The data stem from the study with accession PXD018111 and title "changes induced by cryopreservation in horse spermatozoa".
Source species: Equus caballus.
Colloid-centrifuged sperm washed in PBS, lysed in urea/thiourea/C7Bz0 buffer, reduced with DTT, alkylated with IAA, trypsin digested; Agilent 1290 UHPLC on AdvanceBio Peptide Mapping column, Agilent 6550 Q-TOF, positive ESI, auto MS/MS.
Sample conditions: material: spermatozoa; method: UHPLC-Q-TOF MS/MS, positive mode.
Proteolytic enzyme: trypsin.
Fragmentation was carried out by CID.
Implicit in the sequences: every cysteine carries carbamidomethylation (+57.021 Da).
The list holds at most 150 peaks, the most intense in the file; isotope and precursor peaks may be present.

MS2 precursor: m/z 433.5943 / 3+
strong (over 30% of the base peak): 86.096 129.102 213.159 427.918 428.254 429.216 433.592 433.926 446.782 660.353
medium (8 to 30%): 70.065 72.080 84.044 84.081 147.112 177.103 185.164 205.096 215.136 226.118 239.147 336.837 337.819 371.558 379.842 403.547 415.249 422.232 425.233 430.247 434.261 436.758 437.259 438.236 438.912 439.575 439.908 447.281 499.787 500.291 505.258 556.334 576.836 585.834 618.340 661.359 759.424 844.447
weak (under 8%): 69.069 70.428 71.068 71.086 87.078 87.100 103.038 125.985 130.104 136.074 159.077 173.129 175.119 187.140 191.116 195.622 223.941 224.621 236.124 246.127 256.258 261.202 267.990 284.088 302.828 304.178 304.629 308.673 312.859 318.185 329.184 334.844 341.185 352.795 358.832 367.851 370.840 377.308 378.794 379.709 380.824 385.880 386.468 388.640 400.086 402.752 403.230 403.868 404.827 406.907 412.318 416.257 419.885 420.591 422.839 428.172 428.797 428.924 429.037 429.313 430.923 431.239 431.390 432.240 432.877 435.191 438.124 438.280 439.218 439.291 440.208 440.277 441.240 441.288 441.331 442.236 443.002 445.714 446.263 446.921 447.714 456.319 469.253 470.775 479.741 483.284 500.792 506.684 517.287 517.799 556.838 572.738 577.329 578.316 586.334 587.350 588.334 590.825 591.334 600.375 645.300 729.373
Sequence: KTLLPQLDKDK
ID confidence: very likely
Calculated mass: 1297.7606 Da; Bonds covered: 6 of 10; Precursor neutral mass: 1297.761 Da
Matched peaks:
433.592  prec(3+)
86.096  imm L/I
433.926  prec(3+) iso1
427.918  prec-17(3+)
129.102  y(1)-18
428.254  prec-17(3+) iso1
618.340  y(5)
70.065  imm P
84.081  imm K-17
422.232  y(7)(2+)
576.836  b(10)(2+)
505.258  y(4)
84.044  imm Q-17
434.261  prec(3+) iso2
147.112  y(1)
585.834  y(10)(2+)
577.329  y(10)-17(2+)
586.334  y(10)(2+) iso1
456.319  b(4)
87.100  imm L/I iso1
130.104  y(1)-18 iso1
195.622  y(3)(2+)
446.263  b(8)-18(2+)
729.373  y(6)-17
439.291  b(4)-17